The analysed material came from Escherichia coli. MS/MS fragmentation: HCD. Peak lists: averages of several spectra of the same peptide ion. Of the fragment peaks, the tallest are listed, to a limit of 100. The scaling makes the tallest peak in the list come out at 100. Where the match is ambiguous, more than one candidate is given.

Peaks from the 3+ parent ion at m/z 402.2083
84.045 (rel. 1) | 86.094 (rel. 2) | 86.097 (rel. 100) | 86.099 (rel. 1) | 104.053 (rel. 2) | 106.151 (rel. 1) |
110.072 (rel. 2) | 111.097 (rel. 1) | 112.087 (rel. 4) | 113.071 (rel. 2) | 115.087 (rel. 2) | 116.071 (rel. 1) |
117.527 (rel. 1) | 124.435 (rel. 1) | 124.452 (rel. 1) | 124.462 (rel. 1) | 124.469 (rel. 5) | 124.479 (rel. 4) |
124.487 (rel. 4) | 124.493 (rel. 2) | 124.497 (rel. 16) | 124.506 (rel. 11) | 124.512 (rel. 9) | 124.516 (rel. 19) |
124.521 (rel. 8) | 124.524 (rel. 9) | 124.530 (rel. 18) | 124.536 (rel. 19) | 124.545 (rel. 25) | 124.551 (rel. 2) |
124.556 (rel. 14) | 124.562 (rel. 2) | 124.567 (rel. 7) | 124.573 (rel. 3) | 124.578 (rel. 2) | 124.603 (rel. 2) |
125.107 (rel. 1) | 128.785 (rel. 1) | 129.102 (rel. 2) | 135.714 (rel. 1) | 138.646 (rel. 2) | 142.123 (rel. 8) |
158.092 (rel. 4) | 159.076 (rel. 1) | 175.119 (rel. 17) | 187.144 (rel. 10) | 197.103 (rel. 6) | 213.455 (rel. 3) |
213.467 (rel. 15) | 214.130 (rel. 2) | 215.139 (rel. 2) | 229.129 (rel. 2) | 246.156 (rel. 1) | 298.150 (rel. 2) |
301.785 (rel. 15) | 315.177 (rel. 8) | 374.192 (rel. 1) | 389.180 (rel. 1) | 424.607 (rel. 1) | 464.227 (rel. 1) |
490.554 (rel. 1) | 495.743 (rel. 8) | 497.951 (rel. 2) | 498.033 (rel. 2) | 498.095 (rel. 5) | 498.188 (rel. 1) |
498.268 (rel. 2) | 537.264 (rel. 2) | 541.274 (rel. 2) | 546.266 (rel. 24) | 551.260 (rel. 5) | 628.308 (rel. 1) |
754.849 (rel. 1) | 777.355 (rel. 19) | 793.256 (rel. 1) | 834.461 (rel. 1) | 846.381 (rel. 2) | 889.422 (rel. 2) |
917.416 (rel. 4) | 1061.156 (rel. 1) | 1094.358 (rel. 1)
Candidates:
1. ITGRPESSMAR, 0.99
Modified residues: none
Elemental formula: C48H85N17O17S
Backbone bonds with an ion: 7 of 10
Source protein: Arabinose 5-phosphate isomerase KdsD (kdsD, P45395)
Protein's organism: Escherichia coli
Order not fixed by the main ion series: G3-R4, P5-E6, S8-M9
Fragment ions:
ion	m/z
immonium L/I	86.097
y10++	546.266
y7+	777.355
y1+	175.119
a2+	187.144
internal TGR	315.177
y9++	495.743
y5+	551.260
y1-NH3+	158.092
immonium R-NH3	112.087
y2-NH3+	229.129
immonium M	104.053
b2+	215.139
y10-H2O++	537.264
y2+	246.156
y7++	389.180
y4+	464.227
immonium E-H2O	84.045